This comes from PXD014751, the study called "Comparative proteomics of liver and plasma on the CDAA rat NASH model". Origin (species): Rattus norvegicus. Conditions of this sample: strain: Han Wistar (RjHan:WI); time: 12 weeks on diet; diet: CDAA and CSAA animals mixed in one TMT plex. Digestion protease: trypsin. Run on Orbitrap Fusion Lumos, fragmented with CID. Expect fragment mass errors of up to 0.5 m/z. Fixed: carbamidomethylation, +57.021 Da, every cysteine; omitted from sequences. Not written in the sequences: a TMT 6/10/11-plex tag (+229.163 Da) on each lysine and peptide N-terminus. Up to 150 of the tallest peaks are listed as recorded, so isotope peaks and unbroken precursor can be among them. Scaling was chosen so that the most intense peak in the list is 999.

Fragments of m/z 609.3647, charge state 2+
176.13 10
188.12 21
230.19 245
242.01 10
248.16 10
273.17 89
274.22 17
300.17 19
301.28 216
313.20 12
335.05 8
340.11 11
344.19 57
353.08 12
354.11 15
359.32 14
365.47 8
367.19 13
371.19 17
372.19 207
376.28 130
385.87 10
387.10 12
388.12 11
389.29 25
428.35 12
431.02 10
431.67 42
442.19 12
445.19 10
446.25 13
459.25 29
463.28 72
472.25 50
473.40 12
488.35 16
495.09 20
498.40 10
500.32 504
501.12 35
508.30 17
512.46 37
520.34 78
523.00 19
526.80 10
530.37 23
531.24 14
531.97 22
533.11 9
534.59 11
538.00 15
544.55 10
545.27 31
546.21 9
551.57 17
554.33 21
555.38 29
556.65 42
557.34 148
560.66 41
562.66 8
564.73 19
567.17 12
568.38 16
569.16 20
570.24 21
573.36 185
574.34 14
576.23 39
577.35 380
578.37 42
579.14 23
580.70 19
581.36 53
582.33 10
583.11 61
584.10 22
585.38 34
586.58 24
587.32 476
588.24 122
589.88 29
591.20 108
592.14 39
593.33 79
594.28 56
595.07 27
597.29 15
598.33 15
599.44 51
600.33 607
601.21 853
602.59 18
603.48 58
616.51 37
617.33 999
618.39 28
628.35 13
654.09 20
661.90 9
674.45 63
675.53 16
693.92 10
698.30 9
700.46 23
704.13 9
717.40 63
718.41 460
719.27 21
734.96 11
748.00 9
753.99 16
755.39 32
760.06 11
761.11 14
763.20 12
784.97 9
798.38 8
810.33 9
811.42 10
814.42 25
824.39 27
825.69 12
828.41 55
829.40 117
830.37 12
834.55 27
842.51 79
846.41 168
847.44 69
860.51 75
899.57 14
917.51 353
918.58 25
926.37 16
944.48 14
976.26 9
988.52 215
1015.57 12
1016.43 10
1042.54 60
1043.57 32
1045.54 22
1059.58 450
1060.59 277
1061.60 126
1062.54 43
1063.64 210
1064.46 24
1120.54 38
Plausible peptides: {"AAQTPGSK": "99%"}
Modifications: only the fixed ones
Monoisotopic mass: 1216.7181 Da
Matched intensity: 44%
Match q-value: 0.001
Neutral mass: 1216.715 Da
Explained peaks:
mz,ion
617.33,y4
600.33,parent-H2O++
500.32,b3
718.41,y5
917.51,y7
301.28,b1
372.19,b2
573.36,a4
846.41,y6
376.28,y1
829.40,y6-NH3
273.17,a1
842.51,b7
520.34,y3
463.28,y2
847.44,y6 iso1
344.19,a2
828.41,y6-H2O
599.44,y4-H2O
472.25,a3
755.39,b6
459.25,y7++
618.39,y4 iso1
824.39,b7-H2O
918.58,y7 iso1
814.42,a7
700.46,y5-H2O
719.27,y5 iso1
830.37,y6-NH3 iso1